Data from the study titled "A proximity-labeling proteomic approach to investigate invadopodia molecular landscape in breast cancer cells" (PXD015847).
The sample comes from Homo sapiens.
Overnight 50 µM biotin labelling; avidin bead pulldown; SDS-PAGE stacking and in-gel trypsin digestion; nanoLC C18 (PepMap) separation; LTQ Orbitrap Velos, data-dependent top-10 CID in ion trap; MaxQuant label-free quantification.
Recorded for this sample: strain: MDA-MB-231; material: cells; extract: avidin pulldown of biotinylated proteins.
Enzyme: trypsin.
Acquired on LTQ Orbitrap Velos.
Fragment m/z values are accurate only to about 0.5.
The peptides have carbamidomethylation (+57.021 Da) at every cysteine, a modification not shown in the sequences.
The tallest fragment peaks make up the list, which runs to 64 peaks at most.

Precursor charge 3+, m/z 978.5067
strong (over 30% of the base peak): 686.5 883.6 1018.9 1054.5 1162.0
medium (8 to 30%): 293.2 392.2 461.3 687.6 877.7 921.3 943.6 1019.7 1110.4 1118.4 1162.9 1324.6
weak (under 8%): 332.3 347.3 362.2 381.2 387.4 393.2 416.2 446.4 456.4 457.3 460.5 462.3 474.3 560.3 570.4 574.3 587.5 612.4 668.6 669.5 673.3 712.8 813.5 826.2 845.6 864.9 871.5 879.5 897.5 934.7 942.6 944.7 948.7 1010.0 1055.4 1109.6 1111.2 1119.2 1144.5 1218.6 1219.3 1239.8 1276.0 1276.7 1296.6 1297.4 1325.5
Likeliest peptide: GDIPDLSQAPSSLLDALEQ(+0.98)HLASLEGKK [65%]
Ion assignments: 332.3: y3, 461.3: y4, 574.3: y5, 845.6: y8, 883.6: y16^2, 1018.9: y19^2, 1054.5: y20^2, 1118.4: y21^2, 1162.0: y22^2, 1218.6: y23^2, 1324.6: y25^2, 921.3: y26^3, 897.5: b9, 1110.4: y21-NH3^2, 877.7: y25-H2O^3, 462.3: y4 M+1